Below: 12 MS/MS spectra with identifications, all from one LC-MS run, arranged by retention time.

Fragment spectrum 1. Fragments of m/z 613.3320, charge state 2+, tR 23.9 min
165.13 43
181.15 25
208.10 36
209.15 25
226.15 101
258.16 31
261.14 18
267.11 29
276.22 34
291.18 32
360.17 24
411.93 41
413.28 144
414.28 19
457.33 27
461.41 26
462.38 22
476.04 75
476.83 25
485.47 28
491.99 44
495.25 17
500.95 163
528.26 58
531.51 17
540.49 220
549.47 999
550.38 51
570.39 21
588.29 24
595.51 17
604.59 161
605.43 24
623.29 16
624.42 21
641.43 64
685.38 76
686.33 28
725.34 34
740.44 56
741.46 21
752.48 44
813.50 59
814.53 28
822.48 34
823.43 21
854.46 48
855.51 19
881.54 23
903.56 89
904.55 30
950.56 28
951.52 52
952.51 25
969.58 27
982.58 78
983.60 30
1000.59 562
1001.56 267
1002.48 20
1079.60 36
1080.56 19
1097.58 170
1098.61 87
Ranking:
- KPPYVIDHEK [99%]
Explained intensity: 75%
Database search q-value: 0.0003
Neutral mass: 1224.649 Da
Order not fixed by the main ion series: E9-K10
Fragment assignments: {"549.47": "y9(2+)", "1000.59": "y8", "1001.56": "y8 isotope", "540.49": "b9(2+) or y9-H2O(2+)", "1097.58": "y9", "500.95": "y8(2+)", "604.59": "parent-H2O(2+)", "413.28": "y3", "226.15": "b2", "903.56": "y7", "1098.61": "y9 isotope", "982.58": "y8-H2O", "641.43": "y5", "813.50": "b7", "528.26": "y4", "740.44": "y6", "208.10": "b2-H2O", "276.22": "y2", "258.16": "y2-H2O", "904.55": "y7 isotope", "814.53": "b7 isotope", "950.56": "b8", "741.46": "y6 isotope", "624.42": "y5-NH3", "414.28": "y3 isotope"}

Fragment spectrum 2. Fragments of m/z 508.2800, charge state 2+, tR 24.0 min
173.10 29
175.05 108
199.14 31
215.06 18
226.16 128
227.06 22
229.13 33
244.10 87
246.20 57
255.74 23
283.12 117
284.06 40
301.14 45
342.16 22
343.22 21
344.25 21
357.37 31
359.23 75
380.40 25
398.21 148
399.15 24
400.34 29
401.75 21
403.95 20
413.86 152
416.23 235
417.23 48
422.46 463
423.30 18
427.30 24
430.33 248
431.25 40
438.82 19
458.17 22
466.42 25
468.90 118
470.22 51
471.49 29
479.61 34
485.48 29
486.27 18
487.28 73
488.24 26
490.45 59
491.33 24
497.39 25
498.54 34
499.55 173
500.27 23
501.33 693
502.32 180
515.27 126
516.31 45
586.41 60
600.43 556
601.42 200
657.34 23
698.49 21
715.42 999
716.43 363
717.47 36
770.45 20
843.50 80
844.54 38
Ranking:
- GDKDVAAIAR [99%]
Explained intensity: 80%
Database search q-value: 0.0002
Neutral mass: 1014.545 Da
Order not fixed by the main ion series: G1-D2
Fragment assignments: {"715.42": "y7", "501.33": "y5", "600.43": "y6", "422.46": "y8(2+)", "716.43": "y7 isotope", "430.33": "y4", "416.23": "b4", "601.42": "y6 isotope", "502.32": "y5 isotope", "499.55": "parent-H2O(2+)", "398.21": "b4-H2O", "515.27": "b5", "283.12": "b3-H2O", "175.05": "y1", "843.50": "y8", "359.23": "y3", "487.28": "a5", "586.41": "b6", "246.20": "y2", "417.23": "b4 isotope", "516.31": "b5 isotope", "301.14": "b3", "431.25": "y4 isotope", "844.54": "y8 isotope", "229.13": "y2-NH3", "173.10": "b2", "657.34": "b7", "698.49": "y7-NH3", "770.45": "b8"}

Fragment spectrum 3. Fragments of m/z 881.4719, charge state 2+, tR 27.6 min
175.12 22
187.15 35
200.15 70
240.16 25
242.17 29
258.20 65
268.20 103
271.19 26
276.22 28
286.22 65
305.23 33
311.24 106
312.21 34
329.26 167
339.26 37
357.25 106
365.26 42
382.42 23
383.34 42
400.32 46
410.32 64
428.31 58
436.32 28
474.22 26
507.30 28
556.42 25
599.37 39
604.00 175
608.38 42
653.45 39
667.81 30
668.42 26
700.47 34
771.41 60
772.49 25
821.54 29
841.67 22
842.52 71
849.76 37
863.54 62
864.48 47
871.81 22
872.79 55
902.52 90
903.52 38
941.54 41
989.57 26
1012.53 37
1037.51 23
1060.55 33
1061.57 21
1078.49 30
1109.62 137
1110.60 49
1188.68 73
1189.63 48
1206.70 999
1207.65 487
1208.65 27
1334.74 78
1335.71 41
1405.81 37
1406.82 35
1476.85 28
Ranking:
- VSVAAKPPAVAYTSDSAK [99%]
Explained intensity: 77%
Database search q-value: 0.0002
Neutral mass: 1760.929 Da
Order not fixed by the main ion series: V1-S2, S14-D15, S16-K18
Fragment assignments: {"1206.70": "y12", "1207.65": "y12 isotope", "604.00": "y12(2+)", "329.26": "a4", "1109.62": "y11", "357.25": "b4", "268.20": "b3-H2O", "902.52": "b10-H2O", "1334.74": "y13", "1188.68": "y12-H2O", "842.52": "y8", "200.15": "y2-H2O", "258.20": "a3", "286.22": "b3", "410.32": "b5-H2O", "771.41": "y7", "428.31": "b5", "1110.60": "y11 isotope", "400.32": "a5", "608.38": "y6", "1335.71": "y13 isotope", "941.54": "y9", "653.45": "b7", "1405.81": "y14", "339.26": "b4-H2O", "1012.53": "y10", "1406.82": "y14 isotope", "187.15": "b2", "305.23": "y3", "821.54": "b9", "507.30": "y5", "1476.85": "y15", "772.49": "y7 isotope", "556.42": "b6"}

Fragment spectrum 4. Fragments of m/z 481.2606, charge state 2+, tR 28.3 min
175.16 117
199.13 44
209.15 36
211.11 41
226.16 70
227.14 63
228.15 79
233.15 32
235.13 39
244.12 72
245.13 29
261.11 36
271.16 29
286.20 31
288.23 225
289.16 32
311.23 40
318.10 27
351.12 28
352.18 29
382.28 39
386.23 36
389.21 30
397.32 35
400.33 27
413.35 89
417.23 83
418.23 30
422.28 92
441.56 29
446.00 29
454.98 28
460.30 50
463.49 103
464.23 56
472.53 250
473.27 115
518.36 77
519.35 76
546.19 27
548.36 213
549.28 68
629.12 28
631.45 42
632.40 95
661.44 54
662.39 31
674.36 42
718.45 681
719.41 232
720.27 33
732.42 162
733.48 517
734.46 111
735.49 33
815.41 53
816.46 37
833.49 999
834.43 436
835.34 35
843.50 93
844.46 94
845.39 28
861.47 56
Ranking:
- KDGLMELR [99%]
Explained intensity: 57%
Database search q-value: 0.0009
Neutral mass: 960.507 Da
Order not fixed by the main ion series: none
Fragment assignments: {"833.49": "y7", "718.45": "y6", "834.43": "y7 isotope", "472.53": "parent-H2O(2+)", "719.41": "y6 isotope", "288.23": "y2", "548.36": "y4", "175.16": "y1", "417.23": "y3", "244.12": "b2", "226.16": "b2-H2O", "549.28": "y4 isotope", "661.44": "y5", "815.41": "y7-H2O", "674.36": "b6", "397.32": "b4-NH3", "418.23": "y3 isotope", "271.16": "y2-NH3", "400.33": "y3-NH3"}

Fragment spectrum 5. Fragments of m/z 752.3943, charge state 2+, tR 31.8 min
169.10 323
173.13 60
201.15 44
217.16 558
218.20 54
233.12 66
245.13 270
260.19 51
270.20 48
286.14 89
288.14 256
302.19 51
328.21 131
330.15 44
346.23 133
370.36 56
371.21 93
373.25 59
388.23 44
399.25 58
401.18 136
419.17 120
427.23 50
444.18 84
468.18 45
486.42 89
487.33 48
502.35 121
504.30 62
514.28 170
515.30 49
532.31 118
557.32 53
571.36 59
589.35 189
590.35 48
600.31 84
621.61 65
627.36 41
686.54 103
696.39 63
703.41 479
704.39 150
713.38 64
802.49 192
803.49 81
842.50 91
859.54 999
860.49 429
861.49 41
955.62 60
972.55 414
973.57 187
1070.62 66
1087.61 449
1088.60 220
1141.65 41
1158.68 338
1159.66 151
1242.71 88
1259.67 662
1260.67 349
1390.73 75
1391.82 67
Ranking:
- IMTADLGVNSNQLK [99%]
Explained intensity: 78%
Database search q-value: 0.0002
Neutral mass: 1502.774 Da
Order not fixed by the main ion series: L13-K14
Fragment assignments: {"859.54": "y8", "1259.67": "y12", "217.16": "a2", "703.41": "y6", "1087.61": "y10", "860.49": "y8 isotope", "972.55": "y9", "1260.67": "y12 isotope", "1158.68": "y11", "245.13": "b2", "1088.60": "y10 isotope", "802.49": "y7", "589.35": "y5", "973.57": "y9 isotope", "514.28": "b5-H2O", "1159.66": "y11 isotope", "704.39": "y6 isotope", "346.23": "b3", "328.21": "b3-H2O", "502.35": "y4", "532.31": "b5", "371.21": "y3-NH3", "842.50": "y8-NH3", "1242.71": "y12-NH3", "803.49": "y7 isotope", "1390.73": "y13", "1391.82": "y13 isotope", "1070.62": "y10-NH3", "504.30": "a5", "955.62": "y9-NH3", "571.36": "y5-H2O", "399.25": "b4-H2O", "370.36": "y3-H2O", "260.19": "y2", "590.35": "y5 isotope", "388.23": "y3", "1141.65": "y11-NH3", "627.36": "b6-H2O"}

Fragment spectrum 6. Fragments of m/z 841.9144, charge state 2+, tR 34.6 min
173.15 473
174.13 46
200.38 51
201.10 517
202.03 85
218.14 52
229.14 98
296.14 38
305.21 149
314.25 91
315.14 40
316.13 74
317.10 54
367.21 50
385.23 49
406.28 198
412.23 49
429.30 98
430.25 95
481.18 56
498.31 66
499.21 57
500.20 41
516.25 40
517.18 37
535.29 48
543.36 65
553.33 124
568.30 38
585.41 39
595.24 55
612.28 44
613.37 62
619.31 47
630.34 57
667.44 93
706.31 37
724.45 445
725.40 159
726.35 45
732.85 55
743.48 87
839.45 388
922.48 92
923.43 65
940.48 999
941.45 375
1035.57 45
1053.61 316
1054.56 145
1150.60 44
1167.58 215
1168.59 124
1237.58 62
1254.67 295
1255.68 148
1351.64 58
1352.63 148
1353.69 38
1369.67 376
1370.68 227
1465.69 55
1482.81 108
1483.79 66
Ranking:
- SLLDSNLTDGNFTSAK [99%]
Explained intensity: 82%
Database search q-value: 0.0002
Neutral mass: 1681.814 Da
Order not fixed by the main ion series: S1-L2, A15-K16
Fragment assignments: {"940.48": "y9", "201.10": "b2", "173.15": "a2", "724.45": "y7", "839.45": "y8", "1369.67": "y13", "941.45": "y9 isotope", "1053.61": "y10", "1254.67": "y12", "1370.68": "y13 isotope", "1167.58": "y11", "406.28": "y4", "305.21": "y3", "1255.68": "y12 isotope", "1352.63": "y13-NH3", "1054.56": "y10 isotope", "553.33": "y5", "1168.59": "y11 isotope", "1482.81": "y14", "429.30": "b4", "667.44": "y6", "922.48": "y9-H2O", "314.25": "b3", "743.48": "b7", "1483.79": "y14 isotope", "498.31": "b5-H2O", "1237.58": "y12-NH3", "613.37": "b6-NH3", "1351.64": "y13-H2O", "630.34": "b6", "218.14": "y2", "535.29": "y5-H2O", "1035.57": "y10-H2O", "612.28": "b6-H2O", "1150.60": "y11-NH3", "516.25": "b5", "296.14": "b3-H2O", "1353.69": "y13-NH3 isotope", "706.31": "y7-H2O"}

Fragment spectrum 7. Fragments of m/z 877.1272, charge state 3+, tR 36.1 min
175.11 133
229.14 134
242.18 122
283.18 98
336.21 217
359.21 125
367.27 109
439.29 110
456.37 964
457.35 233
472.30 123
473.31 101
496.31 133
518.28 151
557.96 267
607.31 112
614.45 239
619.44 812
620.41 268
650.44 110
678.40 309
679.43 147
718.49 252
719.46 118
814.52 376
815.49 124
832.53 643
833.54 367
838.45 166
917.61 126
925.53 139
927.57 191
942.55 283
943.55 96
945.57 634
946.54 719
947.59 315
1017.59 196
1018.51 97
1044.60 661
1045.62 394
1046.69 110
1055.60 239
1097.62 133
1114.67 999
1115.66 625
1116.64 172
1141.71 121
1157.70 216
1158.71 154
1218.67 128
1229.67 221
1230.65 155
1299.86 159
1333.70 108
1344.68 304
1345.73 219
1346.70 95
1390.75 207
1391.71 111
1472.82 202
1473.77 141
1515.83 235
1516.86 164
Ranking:
- KLYSDAPGIVLQDDPANNVYPLAR [99%]
Explained intensity: 79%
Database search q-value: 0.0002
Neutral mass: 2628.360 Da
Order not fixed by the main ion series: K1-L2, Y3-D5, P7-I9, L22-A23
Fragment assignments: {"1114.67": "y10", "456.37": "y4", "619.44": "y5", "946.54": "y8", "1044.60": "b10", "832.53": "y7", "945.57": "b9", "1115.66": "y10 isotope", "1045.62": "b10 isotope", "814.52": "y7-H2O or b8-H2O", "833.54": "y7 isotope", "947.59": "y8 isotope", "678.40": "b6", "1344.68": "y12", "620.41": "y5 isotope", "557.96": "y10(2+)", "718.49": "y6", "1515.83": "b14", "457.35": "y4 isotope", "1229.67": "y11", "1345.73": "y12 isotope", "1157.70": "b11", "1472.82": "y13", "1017.59": "y9", "927.57": "b9-H2O", "1516.86": "b14 isotope", "1230.65": "y11 isotope", "1158.71": "b11 isotope", "679.43": "b6 isotope", "1473.77": "y13 isotope", "229.14": "y2-NH3 or y4(2+)", "175.11": "y1", "1097.62": "y10-NH3", "917.61": "a9", "359.21": "y3", "242.18": "b2", "719.46": "y6 isotope", "607.31": "b5", "650.44": "a6", "439.29": "y4-NH3", "1018.51": "y9 isotope"}

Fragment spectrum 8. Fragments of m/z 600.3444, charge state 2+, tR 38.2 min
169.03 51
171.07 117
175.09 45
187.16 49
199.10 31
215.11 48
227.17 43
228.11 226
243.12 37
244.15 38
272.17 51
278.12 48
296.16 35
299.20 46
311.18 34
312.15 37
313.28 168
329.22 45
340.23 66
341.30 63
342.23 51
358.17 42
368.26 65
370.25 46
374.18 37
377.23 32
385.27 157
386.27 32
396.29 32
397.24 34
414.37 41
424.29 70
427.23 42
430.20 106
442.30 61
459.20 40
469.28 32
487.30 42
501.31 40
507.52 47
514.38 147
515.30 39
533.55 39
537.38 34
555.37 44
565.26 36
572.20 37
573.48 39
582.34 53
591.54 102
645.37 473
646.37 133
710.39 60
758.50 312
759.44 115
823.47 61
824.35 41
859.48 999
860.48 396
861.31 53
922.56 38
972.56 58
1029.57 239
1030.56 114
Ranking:
- GLGITIMEPLR [99%]
Explained intensity: 70%
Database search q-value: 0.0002
Neutral mass: 1198.674 Da
Order not fixed by the main ion series: G1-L2, P9-L10
Fragment assignments: {"859.48": "y7", "645.37": "y5", "860.48": "y7 isotope", "758.50": "y6", "1029.57": "y9", "228.11": "b3", "313.28": "a4", "385.27": "y3", "514.38": "y4", "646.37": "y5 isotope", "171.07": "b2", "759.44": "y6 isotope", "1030.56": "y9 isotope", "430.20": "y7(2+)", "591.54": "parent-H2O(2+)", "424.29": "b5-H2O", "368.26": "y3-NH3", "442.30": "b5", "972.56": "y8", "175.09": "y1", "555.37": "b6", "537.38": "b6-H2O", "386.27": "y3 isotope"}

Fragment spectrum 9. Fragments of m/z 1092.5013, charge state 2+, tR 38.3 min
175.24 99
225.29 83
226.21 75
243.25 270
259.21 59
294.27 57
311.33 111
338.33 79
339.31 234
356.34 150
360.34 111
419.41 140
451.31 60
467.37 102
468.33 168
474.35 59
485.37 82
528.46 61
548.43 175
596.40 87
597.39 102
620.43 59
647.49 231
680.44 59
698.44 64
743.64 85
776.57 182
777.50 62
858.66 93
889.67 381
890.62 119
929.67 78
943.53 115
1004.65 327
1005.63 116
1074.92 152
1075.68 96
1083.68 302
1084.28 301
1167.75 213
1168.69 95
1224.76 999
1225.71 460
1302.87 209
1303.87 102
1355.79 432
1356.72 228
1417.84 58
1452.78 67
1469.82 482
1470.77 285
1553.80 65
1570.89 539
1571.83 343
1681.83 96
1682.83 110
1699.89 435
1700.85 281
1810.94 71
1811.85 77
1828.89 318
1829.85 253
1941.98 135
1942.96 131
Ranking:
- QNLEETNMGYDLEVEMIR [99%]
Explained intensity: 83%
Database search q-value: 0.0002
Neutral mass: 2182.988 Da
Order not fixed by the main ion series: Q1-N2, M16-I17
Fragment assignments: {"1224.76": "y10", "1570.89": "y13", "1469.82": "y12", "1225.71": "y10 isotope", "1699.89": "y14", "1355.79": "y11", "889.67": "y7", "1571.83": "y13 isotope", "1004.65": "y8", "1828.89": "y15", "1083.68": "parent-H2O(2+)", "1470.77": "y12 isotope", "1700.85": "y14 isotope", "243.25": "b2", "1829.85": "y15 isotope", "339.31": "b3-NH3", "647.49": "y5", "1356.72": "y11 isotope", "1167.75": "y9", "776.57": "y6", "548.43": "y4", "468.33": "b4-NH3", "356.34": "b3", "419.41": "y3", "1941.98": "y16", "1942.96": "y16 isotope", "890.62": "y7 isotope", "1005.63": "y8 isotope", "943.53": "b8-NH3", "1682.83": "y14-NH3", "597.39": "b5-NH3", "467.37": "b4-H2O", "175.24": "y1", "1681.83": "y14-H2O", "1168.69": "y9 isotope", "596.40": "b5-H2O", "225.29": "b2-H2O", "485.37": "b4", "338.33": "b3-H2O", "1810.94": "y15-H2O", "1452.78": "y12-NH3", "1553.80": "y13-NH3", "698.44": "b6-NH3", "777.50": "y6 isotope"}

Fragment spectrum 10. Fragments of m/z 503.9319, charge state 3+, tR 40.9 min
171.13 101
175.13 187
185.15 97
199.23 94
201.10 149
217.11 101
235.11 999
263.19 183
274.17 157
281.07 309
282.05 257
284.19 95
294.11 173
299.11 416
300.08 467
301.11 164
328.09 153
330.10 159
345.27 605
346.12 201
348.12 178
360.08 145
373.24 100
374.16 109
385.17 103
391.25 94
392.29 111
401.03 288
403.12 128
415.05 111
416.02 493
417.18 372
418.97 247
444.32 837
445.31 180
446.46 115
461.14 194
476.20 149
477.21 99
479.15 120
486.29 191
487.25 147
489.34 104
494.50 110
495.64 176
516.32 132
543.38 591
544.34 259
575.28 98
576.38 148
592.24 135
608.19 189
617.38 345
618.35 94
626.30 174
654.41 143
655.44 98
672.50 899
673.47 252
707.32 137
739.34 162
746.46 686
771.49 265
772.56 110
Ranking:
- ISEMMFVEVVAVR [99%]
Explained intensity: 35%
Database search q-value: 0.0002
Neutral mass: 1508.774 Da
Order not fixed by the main ion series: I1-S2
Fragment assignments: {"672.50": "y6", "444.32": "y4", "345.27": "y3", "543.38": "y5", "771.49": "y7", "544.34": "y5 isotope", "673.47": "y6 isotope", "461.14": "b4", "175.13": "y1", "445.31": "y4 isotope", "739.34": "b6", "330.10": "b3", "274.17": "y2", "201.10": "b2", "592.24": "b5", "772.56": "y7 isotope"}

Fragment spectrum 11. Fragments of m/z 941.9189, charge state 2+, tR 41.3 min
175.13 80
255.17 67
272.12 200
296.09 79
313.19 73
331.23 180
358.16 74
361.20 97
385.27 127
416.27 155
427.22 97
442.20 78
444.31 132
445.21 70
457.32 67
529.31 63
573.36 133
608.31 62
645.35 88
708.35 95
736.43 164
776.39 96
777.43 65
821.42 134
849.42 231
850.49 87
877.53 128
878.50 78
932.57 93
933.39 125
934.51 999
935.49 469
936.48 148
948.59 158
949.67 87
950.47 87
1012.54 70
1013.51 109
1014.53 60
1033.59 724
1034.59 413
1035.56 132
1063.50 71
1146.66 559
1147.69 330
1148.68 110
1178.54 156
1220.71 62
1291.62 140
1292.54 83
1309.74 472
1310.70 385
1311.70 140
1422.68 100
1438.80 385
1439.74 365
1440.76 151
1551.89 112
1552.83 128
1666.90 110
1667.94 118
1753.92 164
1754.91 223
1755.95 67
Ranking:
- DPTFMLDITNAMGDGER [95%]
Explained intensity: 14%
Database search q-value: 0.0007
Neutral mass: 1881.823 Da
Order not fixed by the main ion series: D1-F4, N10-D14, G15-E16
Fragment assignments: {"849.42": "y8", "1178.54": "y11", "416.27": "y8-H2O(2+)", "1291.62": "y12", "1552.83": "y14-NH3", "1422.68": "y13", "361.20": "y3", "776.39": "y14-H2O(2+)", "850.49": "y8 isotope", "950.47": "y9", "1292.54": "y12 isotope", "175.13": "y1", "296.09": "b3-H2O", "1063.50": "y10"}

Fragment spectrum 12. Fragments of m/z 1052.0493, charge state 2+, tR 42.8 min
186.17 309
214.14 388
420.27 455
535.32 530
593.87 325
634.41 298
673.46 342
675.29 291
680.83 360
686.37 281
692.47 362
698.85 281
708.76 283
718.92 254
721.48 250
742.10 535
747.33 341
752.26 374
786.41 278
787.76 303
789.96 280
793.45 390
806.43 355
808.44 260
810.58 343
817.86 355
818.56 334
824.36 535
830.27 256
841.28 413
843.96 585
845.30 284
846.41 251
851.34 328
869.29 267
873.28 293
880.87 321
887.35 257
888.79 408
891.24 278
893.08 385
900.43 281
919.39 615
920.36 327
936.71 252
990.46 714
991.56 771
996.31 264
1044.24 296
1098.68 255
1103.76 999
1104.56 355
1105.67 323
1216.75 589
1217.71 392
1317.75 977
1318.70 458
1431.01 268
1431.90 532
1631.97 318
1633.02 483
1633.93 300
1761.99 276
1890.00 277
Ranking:
- NVEEGGSLTILATALVDTGSR [99%]
Explained intensity: 41%
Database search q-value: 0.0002
Neutral mass: 2102.084 Da
Order not fixed by the main ion series: N1-V2, G5-S7, T18-R21
Fragment assignments: {"1103.76": "y11", "1317.75": "y13", "990.46": "y10", "919.39": "y9", "1216.75": "y12", "535.32": "y5", "1318.70": "y13 isotope", "420.27": "y4", "1217.71": "y12 isotope", "214.14": "b2", "747.33": "y7", "818.56": "y8", "920.36": "y9 isotope", "880.87": "y18(2+)", "1631.97": "y17", "186.17": "a2", "634.41": "y6", "786.41": "b8", "1890.00": "y19", "1431.01": "y14", "869.29": "b9-H2O", "887.35": "b9", "936.71": "y19-H2O(2+)"}

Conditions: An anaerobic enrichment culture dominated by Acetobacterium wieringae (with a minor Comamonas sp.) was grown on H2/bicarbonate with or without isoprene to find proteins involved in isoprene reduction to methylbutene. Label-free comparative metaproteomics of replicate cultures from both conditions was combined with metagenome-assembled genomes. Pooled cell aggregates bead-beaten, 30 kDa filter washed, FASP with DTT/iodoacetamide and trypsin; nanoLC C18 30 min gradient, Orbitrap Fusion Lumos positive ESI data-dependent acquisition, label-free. Experimental condition: organism: enrichment culture (Acetobacterium wieringae and Comamonas sp.); material: cells; medium: H2/bicarbonate minimal medium; treatment: isoprene; time: 10 days. Proteins were digested with trypsin. Recorded with HCD fragmentation (instrument: Orbitrap Fusion Lumos). The fragment scans are low resolution (about ±0.5 m/z).